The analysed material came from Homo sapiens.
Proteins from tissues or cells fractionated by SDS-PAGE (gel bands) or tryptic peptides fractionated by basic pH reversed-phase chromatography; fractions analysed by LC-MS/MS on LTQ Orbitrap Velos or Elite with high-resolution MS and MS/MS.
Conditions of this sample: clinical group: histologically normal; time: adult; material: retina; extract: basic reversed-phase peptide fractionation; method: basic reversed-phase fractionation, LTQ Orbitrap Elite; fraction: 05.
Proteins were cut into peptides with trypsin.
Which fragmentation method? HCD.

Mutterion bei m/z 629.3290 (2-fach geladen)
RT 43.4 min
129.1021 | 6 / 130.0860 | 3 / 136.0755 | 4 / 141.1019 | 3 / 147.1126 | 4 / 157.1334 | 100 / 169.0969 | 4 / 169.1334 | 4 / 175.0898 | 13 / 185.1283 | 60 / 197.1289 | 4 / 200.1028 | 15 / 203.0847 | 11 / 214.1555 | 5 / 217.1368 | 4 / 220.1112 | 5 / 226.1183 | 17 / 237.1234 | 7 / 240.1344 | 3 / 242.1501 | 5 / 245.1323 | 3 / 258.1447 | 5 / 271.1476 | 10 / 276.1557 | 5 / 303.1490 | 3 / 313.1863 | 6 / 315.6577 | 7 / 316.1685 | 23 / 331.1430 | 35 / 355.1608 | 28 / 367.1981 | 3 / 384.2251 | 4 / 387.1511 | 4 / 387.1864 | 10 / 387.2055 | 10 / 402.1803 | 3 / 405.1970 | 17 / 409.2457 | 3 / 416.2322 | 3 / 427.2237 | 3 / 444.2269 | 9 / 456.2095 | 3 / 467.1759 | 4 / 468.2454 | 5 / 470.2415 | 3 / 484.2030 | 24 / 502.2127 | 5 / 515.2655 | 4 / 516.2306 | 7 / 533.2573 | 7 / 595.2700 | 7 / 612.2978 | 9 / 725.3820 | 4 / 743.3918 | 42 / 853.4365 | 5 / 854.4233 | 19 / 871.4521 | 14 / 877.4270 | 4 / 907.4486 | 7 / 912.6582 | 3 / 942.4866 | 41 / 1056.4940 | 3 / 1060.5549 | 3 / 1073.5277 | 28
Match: AIMAQLPQEEK
Match probability: 70%
Competing matches: AIMAQLPQEQ(deam)K - 20%
More than one sequence is compatible with the scan.
Marked peaks, assuming the first:
129.1021  y1-H2O
130.0860  y1-NH3
147.1126  y1
157.1334  a2
175.0898  int(MA-CO)
185.1283  b2
200.1028  int(AQ)
203.0847  int(MA)
214.1555  int(QL-CO)
217.1368  int(IM-CO)
226.1183  int(PQ)
242.1501  int(QL)
245.1323  int(IM)
258.1447  y2-H2O
276.1557  y2
313.1863  int(AQL)
315.6577  y5²⁺
316.1685  b3
331.1430  int(MAQ)
355.1608  int(PQE)
387.1511  int(QEE)
387.1864  y3-H2O
387.2055  b4
405.1970  y3
427.2237  y7-H2O²⁺
444.2269  int(IMAQ)
468.2454  int(LPQE)
484.2030  int(PQEE)
515.2655  b5
516.2306  y4-NH3
533.2573  y4
612.2978  y5-H2O
725.3820  y6-H2O
743.3918  y6
853.4365  y7-H2O
854.4233  y7-NH3
871.4521  y7
942.4866  y8
1056.4940  y9-NH3
1073.5277  y9